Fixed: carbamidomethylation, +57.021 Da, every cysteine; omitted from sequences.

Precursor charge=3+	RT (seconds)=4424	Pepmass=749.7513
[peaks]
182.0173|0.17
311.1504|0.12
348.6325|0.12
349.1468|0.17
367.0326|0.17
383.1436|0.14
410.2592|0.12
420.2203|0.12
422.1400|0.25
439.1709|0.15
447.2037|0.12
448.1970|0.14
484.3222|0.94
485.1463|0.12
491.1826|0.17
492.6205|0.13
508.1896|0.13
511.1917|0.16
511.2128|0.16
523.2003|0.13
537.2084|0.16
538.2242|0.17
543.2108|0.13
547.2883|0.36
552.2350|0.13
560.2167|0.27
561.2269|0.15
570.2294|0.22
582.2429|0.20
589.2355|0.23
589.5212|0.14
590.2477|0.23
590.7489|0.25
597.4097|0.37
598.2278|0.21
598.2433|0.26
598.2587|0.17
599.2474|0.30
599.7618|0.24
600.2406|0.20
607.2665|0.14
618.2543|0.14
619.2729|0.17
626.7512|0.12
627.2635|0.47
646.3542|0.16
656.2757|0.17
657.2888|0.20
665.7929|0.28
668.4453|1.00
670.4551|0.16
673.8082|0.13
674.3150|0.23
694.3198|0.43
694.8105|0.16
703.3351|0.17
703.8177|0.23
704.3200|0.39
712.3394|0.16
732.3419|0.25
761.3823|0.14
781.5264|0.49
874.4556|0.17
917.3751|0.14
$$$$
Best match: VGQYVVDLTSFEQLALPVLR
Match confidence: 0.90
Mods: none | Theoretical neutral mass: 2246.2311 Da | Precursor error: +0.4 ppm | Matched intensity: 26% | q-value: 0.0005 | Species: Homo sapiens | Neutral mass: 2246.232 Da
Fragment annotation:
ion	m/z
y4	484.3222
b5	547.2883
y5	597.4097
b6	646.3542
y6	668.4453
b7	761.3823
y7	781.5264
b8	874.4556

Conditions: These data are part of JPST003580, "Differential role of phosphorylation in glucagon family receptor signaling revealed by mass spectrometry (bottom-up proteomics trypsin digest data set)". Species: Homo sapiens. The sample: strain: FreeStyle 293-F; material: cells; treatment: vehicle (DMSO); time: 10 min. Protease used: trypsin.